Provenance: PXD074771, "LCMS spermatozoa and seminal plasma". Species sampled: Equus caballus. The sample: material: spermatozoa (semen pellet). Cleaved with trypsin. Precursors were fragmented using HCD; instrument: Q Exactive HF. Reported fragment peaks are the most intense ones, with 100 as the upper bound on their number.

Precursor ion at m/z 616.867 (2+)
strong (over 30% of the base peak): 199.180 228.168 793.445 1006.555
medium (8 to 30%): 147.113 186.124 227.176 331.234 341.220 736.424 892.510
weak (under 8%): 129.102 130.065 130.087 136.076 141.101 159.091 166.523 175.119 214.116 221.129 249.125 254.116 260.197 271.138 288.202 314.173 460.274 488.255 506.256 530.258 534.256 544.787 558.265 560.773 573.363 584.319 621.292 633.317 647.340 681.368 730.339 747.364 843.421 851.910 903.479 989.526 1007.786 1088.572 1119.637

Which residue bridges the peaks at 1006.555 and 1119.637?
The difference is 113.082, which corresponds to leucine or isoleucine (L/I), residue mass 113.084.

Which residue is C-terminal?
Lysine [K].

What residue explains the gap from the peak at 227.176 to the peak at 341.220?
With a residue mass of 114.043, asparagine (N) matches the gap of 114.044.

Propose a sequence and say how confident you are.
{"LLNVGYLEALK": "almost certain, 99%"}

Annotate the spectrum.
m/z 199.18: a2
m/z 793.45: y7
m/z 1006.56: y9
m/z 227.18: b2
m/z 341.22: b3
m/z 892.51: y8
m/z 186.12: internal-NV-CO
m/z 147.11: y1
m/z 331.23: y3
m/z 736.42: y6
m/z 129.10: y1-H2O
m/z 136.08: imm(Y)
m/z 573.36: y5
m/z 130.09: y1-NH3
m/z 460.27: y4
m/z 260.20: y2
m/z 214.12: internal-NV
m/z 989.53: y9-NH3
m/z 1119.64: y10
m/z 271.14: internal-NVG
m/z 314.17: internal-LEA

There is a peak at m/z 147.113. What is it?
The peak at m/z 147.113 is y1: the last residue (K), charge 1+.

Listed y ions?
y1, y2, y3, y4, y5, y6, y7, y8, y9 and y10.